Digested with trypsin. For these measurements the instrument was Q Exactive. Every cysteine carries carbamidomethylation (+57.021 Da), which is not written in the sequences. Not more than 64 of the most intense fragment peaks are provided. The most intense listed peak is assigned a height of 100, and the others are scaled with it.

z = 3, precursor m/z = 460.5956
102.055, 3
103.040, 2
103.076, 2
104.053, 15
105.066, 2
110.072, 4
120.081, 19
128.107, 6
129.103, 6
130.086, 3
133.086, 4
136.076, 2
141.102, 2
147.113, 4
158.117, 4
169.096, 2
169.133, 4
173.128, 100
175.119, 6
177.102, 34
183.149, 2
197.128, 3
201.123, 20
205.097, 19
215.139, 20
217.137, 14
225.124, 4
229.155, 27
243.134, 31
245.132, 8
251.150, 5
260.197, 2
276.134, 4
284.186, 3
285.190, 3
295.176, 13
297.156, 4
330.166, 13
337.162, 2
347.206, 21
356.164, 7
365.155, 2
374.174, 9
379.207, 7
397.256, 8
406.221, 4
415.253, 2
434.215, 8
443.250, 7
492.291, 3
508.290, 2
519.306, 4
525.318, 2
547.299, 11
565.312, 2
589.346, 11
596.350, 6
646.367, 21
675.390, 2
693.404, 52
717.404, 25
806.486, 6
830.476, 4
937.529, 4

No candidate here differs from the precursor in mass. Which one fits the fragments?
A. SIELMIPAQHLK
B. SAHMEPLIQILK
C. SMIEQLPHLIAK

Answer: A
Matching the b and y ions to the spectrum gives 12 for A, 2 for B and 1 for C.

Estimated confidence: high
Ion assignments:
- imm(E), 102.055
- imm(M), 104.053
- imm(H), 110.072
- y1-H2O, 129.103
- y1-NH3, 130.086
- int. PA-CO, 141.102
- y1, 147.113
- int. PA, 169.096
- a2, 173.128
- b2, 201.123
- int. IE-CO, 215.139
- int. LM-CO, 217.137
- int. IE-H2O, 225.124
- int. IE, 243.134
- int. LM, 245.132
- int. HL, 251.150
- y2, 260.197
- int. PAQ, 297.156
- b3, 330.166
- int. AQH, 337.162
- y6 2+, 347.206
- int. ELM-H2O, 356.164
- int. ELM, 374.174
- y3, 397.256
- a4, 415.253
- int. PAQH, 434.215
- b4, 443.250
- y4-NH3, 508.290
- y4, 525.318
- int. PAQHL, 547.299
- y5, 596.350
- y6, 693.404
- y7, 806.486
- y8, 937.529
Probably mixed in: GFAGPLGFR [z=2] - y1 175.119, b2 205.097, b3 276.134, y3 379.207, y4 492.291, y5 589.346, y6 646.367, y7 717.404